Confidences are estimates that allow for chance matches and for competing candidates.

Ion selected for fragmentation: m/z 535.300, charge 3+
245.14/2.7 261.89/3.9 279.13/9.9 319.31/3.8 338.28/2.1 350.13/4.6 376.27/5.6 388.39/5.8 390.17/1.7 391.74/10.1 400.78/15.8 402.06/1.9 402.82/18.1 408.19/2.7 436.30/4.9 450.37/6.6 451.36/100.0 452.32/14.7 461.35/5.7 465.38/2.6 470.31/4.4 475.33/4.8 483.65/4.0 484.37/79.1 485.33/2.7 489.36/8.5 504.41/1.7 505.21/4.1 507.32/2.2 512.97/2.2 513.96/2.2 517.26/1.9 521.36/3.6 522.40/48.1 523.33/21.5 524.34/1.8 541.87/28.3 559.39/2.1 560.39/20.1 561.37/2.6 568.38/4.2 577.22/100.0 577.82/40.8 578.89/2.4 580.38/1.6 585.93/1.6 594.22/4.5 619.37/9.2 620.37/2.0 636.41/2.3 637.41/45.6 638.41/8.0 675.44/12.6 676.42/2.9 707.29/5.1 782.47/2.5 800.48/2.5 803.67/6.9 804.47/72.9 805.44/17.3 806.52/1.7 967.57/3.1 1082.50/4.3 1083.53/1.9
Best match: (tmtpro)-ALADEYDAK(tmtpro)
Match confidence: 0.99
Not ruled out: none close
Elemental formula: C59[13C]14H116N12[15N]4O23; Matched intensity: 82%; Bonds covered: 8 of 8; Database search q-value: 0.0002; From protein: Rod cGMP-specific 3',5'-cyclic phosphodiesterase subunit alpha (PDE6A, P16499); Organism: Homo sapiens; Order taken from the database: none
Interpreted peaks:
y3++: 319.31
b4++: 338.28
b1: 376.27
y4-H2O++: 391.74
y4++: 400.78
b5++: 402.82
y1: 451.36
y1 isotope: 452.32
a2: 461.35
y5++: 465.38
b6-H2O++: 475.33
b6++: 484.37
b2: 489.36
y2-H2O: 504.41
y2: 522.40
y2 isotope: 523.33
b7++: 541.87
b3: 560.39
b3 isotope: 561.37
b8-H2O++: 568.38
b8++: 577.22
y3-H2O: 619.37
y3: 637.41
y3 isotope: 638.41
b4: 675.44
b4 isotope: 676.42
y4-H2O: 782.47
y4: 800.48
b5: 804.47
b5 isotope: 805.44
b6: 967.57
b7: 1082.50
b7 isotope: 1083.53

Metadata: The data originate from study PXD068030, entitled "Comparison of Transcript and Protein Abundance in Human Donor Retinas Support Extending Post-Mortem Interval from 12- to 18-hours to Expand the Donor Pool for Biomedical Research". The sample was sourced from Homo sapiens. Proteolysis was carried out with trypsin. Fragmentation: CID; instrument: Orbitrap Eclipse. MS2 resolution: low (0.5 m/z tolerance).